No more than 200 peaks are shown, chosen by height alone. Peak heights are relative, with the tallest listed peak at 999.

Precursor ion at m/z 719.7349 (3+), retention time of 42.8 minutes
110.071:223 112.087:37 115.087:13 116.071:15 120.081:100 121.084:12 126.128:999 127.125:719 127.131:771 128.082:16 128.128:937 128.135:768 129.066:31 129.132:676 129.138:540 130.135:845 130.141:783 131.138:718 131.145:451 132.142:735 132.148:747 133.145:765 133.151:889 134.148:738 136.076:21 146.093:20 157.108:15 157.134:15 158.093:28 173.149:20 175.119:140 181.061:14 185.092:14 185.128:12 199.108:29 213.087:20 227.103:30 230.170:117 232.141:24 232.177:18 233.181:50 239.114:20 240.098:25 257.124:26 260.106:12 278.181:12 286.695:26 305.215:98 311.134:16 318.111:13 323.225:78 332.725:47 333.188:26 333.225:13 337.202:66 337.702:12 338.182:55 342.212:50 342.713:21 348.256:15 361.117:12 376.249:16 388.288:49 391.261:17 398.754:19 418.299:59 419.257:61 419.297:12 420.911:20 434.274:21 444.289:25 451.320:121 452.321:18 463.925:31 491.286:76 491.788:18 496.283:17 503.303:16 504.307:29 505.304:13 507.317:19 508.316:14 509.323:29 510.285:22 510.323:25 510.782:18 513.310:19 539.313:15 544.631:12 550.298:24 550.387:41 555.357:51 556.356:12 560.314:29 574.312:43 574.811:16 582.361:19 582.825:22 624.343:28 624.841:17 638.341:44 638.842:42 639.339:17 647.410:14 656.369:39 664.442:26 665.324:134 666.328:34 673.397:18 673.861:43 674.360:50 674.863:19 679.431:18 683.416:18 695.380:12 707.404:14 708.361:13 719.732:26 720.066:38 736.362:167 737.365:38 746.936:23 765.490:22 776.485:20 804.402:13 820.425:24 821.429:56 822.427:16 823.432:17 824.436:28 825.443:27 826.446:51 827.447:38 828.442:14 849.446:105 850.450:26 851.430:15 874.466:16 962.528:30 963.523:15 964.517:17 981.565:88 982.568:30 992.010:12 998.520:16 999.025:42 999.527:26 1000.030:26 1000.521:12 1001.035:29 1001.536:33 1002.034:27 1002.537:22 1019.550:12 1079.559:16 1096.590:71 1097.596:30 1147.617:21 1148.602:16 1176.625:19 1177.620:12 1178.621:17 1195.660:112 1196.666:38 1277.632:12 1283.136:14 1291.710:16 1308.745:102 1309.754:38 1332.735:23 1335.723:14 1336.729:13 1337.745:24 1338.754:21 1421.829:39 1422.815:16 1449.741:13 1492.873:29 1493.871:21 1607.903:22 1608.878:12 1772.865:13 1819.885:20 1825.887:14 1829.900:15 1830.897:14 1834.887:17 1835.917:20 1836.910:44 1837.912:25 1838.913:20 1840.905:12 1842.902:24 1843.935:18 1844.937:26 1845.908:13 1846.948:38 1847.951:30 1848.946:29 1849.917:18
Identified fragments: 175.119 = y_1; 232.141 = y_2; 333.188 = y_3; 765.490 = y_4; 981.565 = y_6; 491.286 = y_6 2+; 1096.590 = y_7; 1195.660 = y_8; 1308.745 = y_9; 1421.829 = y_10; 1492.873 = y_11; 746.936 = y_11 2+; 1607.903 = y_12; 419.257 = b_1; 550.298 = b_2; 665.324 = b_3; 736.362 = b_4; 849.446 = b_5; 962.528 = b_6; 1176.625 = b_8; 157.108 = y_1-H2O; 158.093 = y_1-NH3; 1079.559 = y_7-NH3; 1291.710 = y_9-NH3; 391.261 = a_1; 719.732 = precursor 3+; 318.111 = int MDA; 112.087 = Imm-R-NH3; 305.215 = tag ion; 126.128 = reporter; 127.125 = reporter; 127.131 = reporter; 128.128 = reporter; 128.135 = reporter; 129.132 = reporter; 129.138 = reporter; 130.135 = reporter; 130.141 = reporter; 131.138 = reporter; 131.145 = reporter; 132.142 = reporter; 132.148 = reporter; 133.145 = reporter; 133.151 = reporter; 134.148 = reporter; 491.788 = y_6 2+ M+1; 666.328 = b_3 M+1; 720.066 = precursor 3+ M+1; 737.365 = b_4 M+1; 850.450 = b_5 M+1; 963.523 = b_6 M+1; 982.568 = y_6 M+1; 1097.596 = y_7 M+1; 1177.620 = b_8 M+1; 1178.621 = b_8 M+2; 1196.666 = y_8 M+1; 1309.754 = y_9 M+1; 1493.871 = y_11 M+1
Peptide: (+304.21)-NMDAIIVDSEK(+304.21)TGR
Match confidence: confident
Chemical formula: C79[13C]14H159N21[15N]4O30S; Share of listed intensity explained: 79%; Bond coverage: 12 of 13; Protein match: Structural maintenance of chromosomes protein 1A (SMC1A, Q14683); Species: Homo sapiens

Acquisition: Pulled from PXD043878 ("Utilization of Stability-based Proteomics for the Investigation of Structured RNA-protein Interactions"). Sample origin: Homo sapiens. The sample: strain: LNCaP; material: nuclear lysate. Enzyme used for proteolysis: trypsin. Instrument: Orbitrap Exploris 480, HCD.